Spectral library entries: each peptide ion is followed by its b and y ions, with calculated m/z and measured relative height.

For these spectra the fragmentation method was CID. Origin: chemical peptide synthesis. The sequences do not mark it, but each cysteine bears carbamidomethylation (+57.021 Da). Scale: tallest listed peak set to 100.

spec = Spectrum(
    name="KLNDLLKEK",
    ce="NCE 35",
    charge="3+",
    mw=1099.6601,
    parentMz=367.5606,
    peaks=[(147.113, 11, "y1"), (202.629, 2, "y3^2"), (236.132, 1, "b4^2"), (242.186, 2, "b2"), (259.171, 10, "y4^2"), (276.155, 6, "y2"), (292.674, 1, "b5^2"), (315.713, 73, "y5^2"), (349.216, 1, "b6^2"), (356.229, 17, "b3"), (373.226, 1, "y6^2"), (404.250, 27, "y3"), (413.263, 1, "b7^2"), (430.248, 21, "y7^2"), (471.256, 32, "b4"), (486.790, 100, "y8^2"), (517.334, 34, "y4"), (584.340, 7, "b5"), (630.419, 2, "y5"), (697.424, 4, "b6"), (745.445, 3, "y6"), (825.519, 1, "b7"), (859.488, 1, "y7")]
)

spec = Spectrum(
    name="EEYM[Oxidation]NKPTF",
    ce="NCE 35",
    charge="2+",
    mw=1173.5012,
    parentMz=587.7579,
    peaks=[(166.086, 5, "y1"), (259.092, 7, "b2"), (267.134, 15, "y2"), (364.187, 99, "y3"), (377.184, 7, "y6^2"), (422.156, 4, "b3"), (454.695, 1, "b7^2"), (458.715, 100, "y7^2"), (492.282, 48, "y4"), (505.218, 20, "b8^2"), (523.237, 3, "y8^2"), (606.325, 69, "y5"), (683.234, 8, "b5"), (753.360, 27, "y6"), (811.329, 15, "b6"), (908.382, 2, "b7"), (916.423, 27, "y7"), (1009.430, 6, "b8"), (1045.466, 1, "y8")]
)

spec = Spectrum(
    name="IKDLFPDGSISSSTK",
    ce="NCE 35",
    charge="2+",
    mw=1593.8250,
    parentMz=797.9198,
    peaks=[(242.186, 2, "b2"), (248.160, 1, "y2"), (335.193, 1, "y3"), (355.190, 1, "y7^2"), (357.213, 5, "b3"), (383.701, 1, "y8^2"), (415.226, 1, "b7^2"), (422.225, 1, "y4"), (441.214, 1, "y9^2"), (443.737, 1, "b8^2"), (470.297, 3, "b4"), (487.253, 1, "b9^2"), (509.257, 3, "y5"), (563.275, 1, "y11^2"), (587.311, 1, "b11^2"), (617.366, 23, "b5"), (619.817, 1, "y12^2"), (622.341, 1, "y6"), (674.343, 1, "b13^2"), (677.330, 1, "y13^2"), (709.373, 1, "y7"), (714.419, 1, "b6"), (724.867, 1, "b14^2"), (766.394, 16, "y8"), (829.445, 6, "b7"), (881.421, 3, "y9"), (886.467, 1, "b8"), (973.499, 1, "b9"), (978.474, 100, "y10"), (1086.583, 1, "b10"), (1125.542, 23, "y11"), (1173.615, 1, "b11"), (1238.626, 7, "y12"), (1260.647, 1, "b12"), (1347.679, 1, "b13"), (1353.653, 15, "y13"), (1448.727, 1, "b14"), (1481.748, 1, "y14")]
)

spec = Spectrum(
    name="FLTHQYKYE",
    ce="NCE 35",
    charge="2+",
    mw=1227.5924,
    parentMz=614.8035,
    peaks=[(250.137, 1, "b4^2"), (261.160, 9, "b2"), (311.124, 42, "y2"), (314.166, 1, "b5^2"), (362.207, 6, "b3"), (365.674, 1, "y5^2"), (434.203, 16, "y6^2"), (439.219, 13, "y3"), (459.745, 10, "b7^2"), (484.727, 54, "y7^2"), (499.266, 11, "b4"), (541.269, 100, "y8^2"), (541.277, 100, "b8^2"), (602.282, 21, "y4"), (627.325, 18, "b5"), (730.341, 19, "y5"), (790.388, 33, "b6"), (867.400, 22, "y6"), (918.483, 56, "b7"), (968.447, 26, "y7"), (1081.531, 4, "y8"), (1081.547, 4, "b8")]
)

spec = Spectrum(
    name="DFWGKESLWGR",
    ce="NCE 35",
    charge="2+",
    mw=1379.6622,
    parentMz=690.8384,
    peaks=[(232.140, 6, "y2"), (263.103, 4, "b2"), (374.193, 1, "y6^2"), (382.174, 1, "b6^2"), (418.220, 17, "y3"), (438.240, 7, "y7^2"), (449.182, 9, "b3"), (466.751, 12, "y8^2"), (482.232, 1, "b8^2"), (506.203, 17, "b4"), (531.304, 10, "y4"), (559.791, 79, "y9^2"), (575.272, 1, "b9^2"), (603.783, 1, "b10^2"), (618.336, 44, "y5"), (633.325, 70, "y10^2"), (634.298, 45, "b5"), (747.378, 73, "y6"), (763.341, 13, "b6"), (850.373, 4, "b7"), (875.473, 25, "y7"), (932.495, 100, "y8"), (963.457, 7, "b8"), (1118.574, 13, "y9"), (1149.536, 5, "b9"), (1206.558, 2, "b10"), (1265.643, 1, "y10")]
)

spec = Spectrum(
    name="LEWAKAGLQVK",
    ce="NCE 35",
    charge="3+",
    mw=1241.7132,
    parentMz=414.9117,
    peaks=[(147.113, 1, "y1"), (243.134, 13, "b2"), (244.166, 1, "y4^2"), (246.181, 1, "y2"), (272.676, 1, "y5^2"), (308.195, 1, "y6^2"), (314.676, 1, "b5^2"), (350.195, 1, "b6^2"), (372.242, 1, "y7^2"), (374.240, 1, "y3"), (378.706, 1, "b7^2"), (407.761, 4, "y8^2"), (429.213, 1, "b3"), (435.248, 1, "b8^2"), (487.324, 1, "y4"), (499.277, 1, "b9^2"), (500.250, 1, "b4"), (500.801, 100, "y9^2"), (544.345, 1, "y5"), (548.811, 1, "b10^2"), (565.322, 10, "y10^2"), (615.382, 1, "y6"), (628.345, 1, "b5"), (699.382, 1, "b6"), (743.477, 1, "y7"), (756.404, 1, "b7"), (814.515, 1, "y8"), (869.488, 1, "b8"), (997.547, 1, "b9")]
)

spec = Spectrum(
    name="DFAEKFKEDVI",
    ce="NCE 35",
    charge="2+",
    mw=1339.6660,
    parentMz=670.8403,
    peaks=[(231.170, 6, "y2"), (263.103, 46, "b2"), (296.142, 1, "b5^2"), (302.171, 1, "y5^2"), (334.140, 25, "b3"), (346.197, 1, "y3"), (433.724, 2, "b7^2"), (439.753, 3, "y7^2"), (463.182, 22, "b4"), (475.240, 4, "y4"), (498.245, 10, "b8^2"), (504.274, 5, "y8^2"), (539.793, 41, "y9^2"), (555.759, 55, "b9^2"), (591.277, 50, "b5"), (603.335, 20, "y5"), (605.293, 96, "b10^2"), (613.327, 100, "y10^2"), (738.346, 26, "b6"), (750.403, 43, "y6"), (866.441, 13, "b7"), (878.498, 41, "y7"), (995.483, 12, "b8"), (1007.541, 19, "y8"), (1078.578, 17, "y9"), (1110.510, 22, "b9"), (1209.579, 7, "b10"), (1225.646, 1, "y10")]
)

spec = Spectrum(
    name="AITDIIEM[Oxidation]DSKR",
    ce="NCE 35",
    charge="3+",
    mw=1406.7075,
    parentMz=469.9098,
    peaks=[(175.119, 1, "y1"), (185.128, 6, "b2"), (195.627, 1, "y3^2"), (253.140, 1, "y4^2"), (286.176, 1, "b3"), (303.214, 1, "y2"), (326.658, 1, "y5^2"), (390.246, 1, "y3"), (391.179, 1, "y6^2"), (401.203, 1, "b4"), (447.721, 3, "y7^2"), (504.263, 2, "y8^2"), (505.273, 1, "y4"), (514.287, 1, "b5"), (561.777, 5, "y9^2"), (612.300, 100, "y10^2"), (617.305, 1, "b11^2"), (668.842, 1, "y11^2"), (756.414, 1, "b7"), (781.351, 1, "y6"), (903.449, 1, "b8"), (1007.519, 1, "y8"), (1018.476, 1, "b9")]
)

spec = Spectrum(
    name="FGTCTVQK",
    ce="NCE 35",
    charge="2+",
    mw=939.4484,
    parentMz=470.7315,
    peaks=[(147.113, 22, "y1"), (205.097, 37, "b2"), (275.171, 18, "y2"), (306.145, 24, "b3"), (318.163, 2, "y5^2"), (368.687, 72, "y6^2"), (374.240, 15, "y3"), (397.197, 8, "y7^2"), (475.287, 11, "y4"), (567.223, 4, "b5"), (635.318, 75, "y5"), (666.292, 9, "b6"), (736.366, 100, "y6"), (793.387, 67, "y7"), (794.350, 61, "b7")]
)

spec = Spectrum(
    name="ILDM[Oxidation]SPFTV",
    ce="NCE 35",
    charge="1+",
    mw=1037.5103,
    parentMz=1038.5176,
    peaks=[(342.202, 3, "b3"), (366.202, 2, "y3"), (463.255, 91, "y4"), (489.238, 8, "b4"), (550.287, 37, "y5"), (576.270, 59, "b5"), (673.323, 8, "b6"), (697.323, 17, "y6"), (812.349, 33, "y7"), (820.391, 48, "b7"), (921.439, 100, "b8"), (925.434, 7, "y8")]
)